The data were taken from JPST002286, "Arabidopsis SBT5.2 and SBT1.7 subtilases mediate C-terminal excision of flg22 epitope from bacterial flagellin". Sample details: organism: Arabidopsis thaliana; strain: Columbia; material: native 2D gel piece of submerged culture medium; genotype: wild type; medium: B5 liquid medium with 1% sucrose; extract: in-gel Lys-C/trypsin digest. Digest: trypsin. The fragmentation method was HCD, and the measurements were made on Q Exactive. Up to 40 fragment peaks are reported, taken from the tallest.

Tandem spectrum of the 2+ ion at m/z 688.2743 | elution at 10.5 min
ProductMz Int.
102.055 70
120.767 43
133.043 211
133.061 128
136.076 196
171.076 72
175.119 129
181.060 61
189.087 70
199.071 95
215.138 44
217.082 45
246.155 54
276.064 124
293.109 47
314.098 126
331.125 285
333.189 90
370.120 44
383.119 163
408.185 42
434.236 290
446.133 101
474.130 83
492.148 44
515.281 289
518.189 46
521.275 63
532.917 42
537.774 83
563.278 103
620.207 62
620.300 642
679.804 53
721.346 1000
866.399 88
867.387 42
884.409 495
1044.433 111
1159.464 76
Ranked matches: {"ESDC[+57.0215]YTGETSAR": "99%"}
PTMs: carbamidomethylation on C4 | Intensity explained: 71% | Backbone bonds with an ion: 10 of 11 | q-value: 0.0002 | Neutral mass: 1374.534 Da | Order taken from the database: E1-S2
Assigned peaks:
mz,ion
102.055,a1
133.043,Imm-C(cam)
136.076,Imm-Y
175.119,y1
189.087,a2
199.071,b2-H2O
217.082,b2
246.155,y2
276.064,int DC[+57.0215]
314.098,b3-H2O
333.189,y3
434.236,y4
474.130,b4-H2O
563.278,y5
620.300,y6
721.346,y7
866.399,y8-H2O
867.387,y8-NH3
884.409,y8
1044.433,y9
1159.464,y10